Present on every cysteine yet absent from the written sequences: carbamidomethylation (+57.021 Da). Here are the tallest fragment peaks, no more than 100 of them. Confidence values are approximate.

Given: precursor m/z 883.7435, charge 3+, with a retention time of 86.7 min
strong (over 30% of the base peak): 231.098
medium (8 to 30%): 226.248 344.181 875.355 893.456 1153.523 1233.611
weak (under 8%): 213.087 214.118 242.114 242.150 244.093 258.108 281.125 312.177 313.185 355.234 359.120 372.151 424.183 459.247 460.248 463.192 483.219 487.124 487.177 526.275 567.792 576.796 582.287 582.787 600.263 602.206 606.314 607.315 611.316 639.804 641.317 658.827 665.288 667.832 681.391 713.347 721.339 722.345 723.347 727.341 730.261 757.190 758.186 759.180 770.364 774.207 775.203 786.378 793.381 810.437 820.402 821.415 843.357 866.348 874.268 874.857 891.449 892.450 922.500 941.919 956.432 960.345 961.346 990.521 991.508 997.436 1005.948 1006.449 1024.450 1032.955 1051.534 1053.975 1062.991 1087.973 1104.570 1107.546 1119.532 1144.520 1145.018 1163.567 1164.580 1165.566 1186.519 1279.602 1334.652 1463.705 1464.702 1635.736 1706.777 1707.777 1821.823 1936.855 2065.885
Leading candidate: [Gln->pyro-Glu]-QAPGSGPSKPTIETEGDADNEQILPD, probability 99%
Modified residues: cyclisation to pyroglutamate on the N-terminus
Molecular formula: C111H173N29O46
Calculated mass: 2648.2089 Da
Mass error: -0.1 ppm
Bonds covered: 13 of 25
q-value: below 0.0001
Neutral mass: 2648.209 Da
Stretches of unproven order: Q1-S5, G6-S8, P10-I12, G16-D17, N20-E21, Q22-I23, P25-D26
Annotated peaks:
m/z 231.10: y_2
m/z 1153.52: b_23^2
m/z 1233.61: b_13
m/z 344.18: y_3
m/z 1104.57: b_12
m/z 1032.96: b_21^2
m/z 723.35: b_15-18^2
m/z 1145.02: b_23-17^2
m/z 1464.70: b_15 13C
m/z 1463.71: b_15
m/z 997.44: y_9-17
m/z 793.38: b_9
m/z 313.19: internal-PSK
m/z 1334.65: b_14
m/z 658.83: b_14-18^2
m/z 213.09: y_2-18
m/z 463.19: b_6-18
m/z 1024.45: b_21-17^2
m/z 665.29: b_8
m/z 1087.97: b_22-18^2
m/z 1821.82: b_19
m/z 667.83: b_14^2
m/z 487.18: internal-DNEQ
m/z 242.11: internal-PGS
m/z 372.15: internal-NEQ
m/z 1186.52: y_11
m/z 1635.74: b_17
m/z 1144.52: b_23-18^2
m/z 258.11: internal-EQ
m/z 1707.78: b_18 13C
m/z 242.15: internal-QI
m/z 355.23: internal-QIL
m/z 424.18: b_5
m/z 359.12: internal-DNE
m/z 483.22: internal-PGSGPS
m/z 244.09: internal-NE
m/z 1706.78: b_18

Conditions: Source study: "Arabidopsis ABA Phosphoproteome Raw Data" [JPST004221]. The material is from Arabidopsis thaliana. Experimental condition: strain: Col-0; genotype: wild type; material: root; treatment: abscisic acid (ABA); dose: 50 µM; time: 0 min; extract: phosphopeptide enrichment (HAMMOC). Proteins were digested with trypsin. Run on Q Exactive, fragmented with HCD.